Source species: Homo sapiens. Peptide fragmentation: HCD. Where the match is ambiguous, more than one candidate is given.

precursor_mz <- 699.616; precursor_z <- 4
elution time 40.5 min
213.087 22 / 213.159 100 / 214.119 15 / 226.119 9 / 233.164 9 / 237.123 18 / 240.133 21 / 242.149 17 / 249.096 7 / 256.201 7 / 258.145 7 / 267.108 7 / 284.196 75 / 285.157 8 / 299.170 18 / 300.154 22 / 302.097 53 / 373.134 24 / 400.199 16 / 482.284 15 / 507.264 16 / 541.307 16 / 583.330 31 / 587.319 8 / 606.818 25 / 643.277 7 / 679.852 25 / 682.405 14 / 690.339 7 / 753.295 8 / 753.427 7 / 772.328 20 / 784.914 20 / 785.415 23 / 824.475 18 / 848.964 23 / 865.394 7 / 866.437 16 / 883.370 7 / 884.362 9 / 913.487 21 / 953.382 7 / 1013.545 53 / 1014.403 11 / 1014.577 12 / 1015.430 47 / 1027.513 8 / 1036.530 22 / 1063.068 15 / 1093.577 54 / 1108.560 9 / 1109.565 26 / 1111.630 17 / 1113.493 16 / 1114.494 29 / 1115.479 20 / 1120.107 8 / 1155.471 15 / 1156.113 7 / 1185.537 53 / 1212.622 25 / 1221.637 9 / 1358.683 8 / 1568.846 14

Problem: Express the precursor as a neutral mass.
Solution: First m/z − 1.00728, then × 4: 2794.435 Da.

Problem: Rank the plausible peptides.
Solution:
- GEDALANVSIEKPIHQGPDAAVTGHIR (confidence 0.99)

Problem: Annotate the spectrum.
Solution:
240.133,VTG-H2O internal
242.149,AAV internal
258.145,VTG internal
285.157,ANV internal
299.170,LAN internal
300.154,DAL internal
302.097,b3
373.134,b4
482.284,y4
583.330,y5
679.852,y13++
682.405,y6
753.427,y7
784.914,y15++
785.415,y15++ M+1
824.475,y8
848.964,y16++
913.487,y17++
1013.545,y19++
1063.068,y20++
1093.577,y11
1120.107,y21++
1221.637,y12
1358.683,y13
1568.846,y15